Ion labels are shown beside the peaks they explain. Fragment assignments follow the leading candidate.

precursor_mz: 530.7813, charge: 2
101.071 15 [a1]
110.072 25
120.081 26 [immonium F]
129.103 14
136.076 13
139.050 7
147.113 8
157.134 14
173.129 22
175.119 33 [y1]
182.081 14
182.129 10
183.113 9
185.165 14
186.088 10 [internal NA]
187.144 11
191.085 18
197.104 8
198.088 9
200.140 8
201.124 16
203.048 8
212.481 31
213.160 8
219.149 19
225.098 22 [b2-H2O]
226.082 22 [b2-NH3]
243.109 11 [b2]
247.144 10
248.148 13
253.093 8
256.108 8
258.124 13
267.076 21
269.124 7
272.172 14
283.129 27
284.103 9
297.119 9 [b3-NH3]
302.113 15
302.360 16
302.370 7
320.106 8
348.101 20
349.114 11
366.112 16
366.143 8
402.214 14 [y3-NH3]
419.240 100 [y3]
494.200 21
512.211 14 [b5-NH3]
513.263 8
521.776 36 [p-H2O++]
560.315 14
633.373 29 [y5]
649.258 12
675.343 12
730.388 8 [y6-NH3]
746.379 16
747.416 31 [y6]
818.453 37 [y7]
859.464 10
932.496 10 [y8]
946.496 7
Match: QNANTLPFR [99%]
PTMs: none; Error: +1.8 ppm; Explained intensity: 41%; Neutral mass: 1059.548 Da; Termini: one end was not made by the enzyme; Stretches of unproven order: T5-L6, P7-F8

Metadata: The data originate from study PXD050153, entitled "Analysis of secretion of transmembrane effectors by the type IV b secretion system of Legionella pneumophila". Sampled organism(s): Legionella pneumophila. The digestion used trypsin. MS2 spectra: HCD, acquired on Q Exactive.